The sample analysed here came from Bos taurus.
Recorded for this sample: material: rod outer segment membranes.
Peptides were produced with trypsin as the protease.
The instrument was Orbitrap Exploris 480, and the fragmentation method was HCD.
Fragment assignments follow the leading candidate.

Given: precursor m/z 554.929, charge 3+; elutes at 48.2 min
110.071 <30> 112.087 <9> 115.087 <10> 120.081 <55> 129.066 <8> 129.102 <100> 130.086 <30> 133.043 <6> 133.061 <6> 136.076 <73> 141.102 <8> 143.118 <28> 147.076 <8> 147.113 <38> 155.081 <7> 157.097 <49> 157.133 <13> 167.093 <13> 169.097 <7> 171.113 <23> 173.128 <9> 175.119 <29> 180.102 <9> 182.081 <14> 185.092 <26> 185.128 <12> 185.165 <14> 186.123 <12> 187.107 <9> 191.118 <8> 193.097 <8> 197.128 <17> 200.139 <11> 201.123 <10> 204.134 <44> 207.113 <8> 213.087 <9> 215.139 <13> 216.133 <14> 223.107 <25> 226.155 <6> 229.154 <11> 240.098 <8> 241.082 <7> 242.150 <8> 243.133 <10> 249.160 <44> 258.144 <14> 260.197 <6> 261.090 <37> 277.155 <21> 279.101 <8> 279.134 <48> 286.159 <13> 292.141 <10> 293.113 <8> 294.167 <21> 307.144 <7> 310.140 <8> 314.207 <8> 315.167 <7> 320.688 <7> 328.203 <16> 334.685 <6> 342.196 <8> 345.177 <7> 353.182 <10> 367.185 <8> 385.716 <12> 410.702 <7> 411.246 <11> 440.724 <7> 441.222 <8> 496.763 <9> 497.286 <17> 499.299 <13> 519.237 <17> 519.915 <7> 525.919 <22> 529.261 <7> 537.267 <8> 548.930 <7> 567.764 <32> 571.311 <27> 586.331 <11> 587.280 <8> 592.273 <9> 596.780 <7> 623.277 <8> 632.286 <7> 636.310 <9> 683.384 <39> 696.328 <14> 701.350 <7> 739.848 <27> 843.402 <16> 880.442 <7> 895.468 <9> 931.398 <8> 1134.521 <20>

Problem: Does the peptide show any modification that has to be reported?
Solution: Yes, record carbamidomethylation on H7.

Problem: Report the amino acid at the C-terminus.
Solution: It is lysine (K).

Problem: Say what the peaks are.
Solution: 147.113 is y1, 204.134 is y2, 167.093 is y3++, 519.237 is y8++, 1134.521 is y9, 567.764 is y9++, 632.286 is y10++, 739.848 is y12++, 525.919 is y13+++, 185.092 is b2, 529.261 is b5, 410.702 is b7++, 592.273 is b10++, 129.102 is y1-H2O, 130.086 is y1-NH3, 186.123 is y2-H2O, 187.107 is y2-NH3, 315.167 is y3-H2O, 623.277 is y10-H2O++, 157.097 is a2, 548.930 is precursor-H2O+++, 345.177 is int(SKE), 110.071 is immonium H, 120.081 is immonium F

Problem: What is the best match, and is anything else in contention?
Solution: SPSKEPH[+57.0215]FTDFEGK (0.90)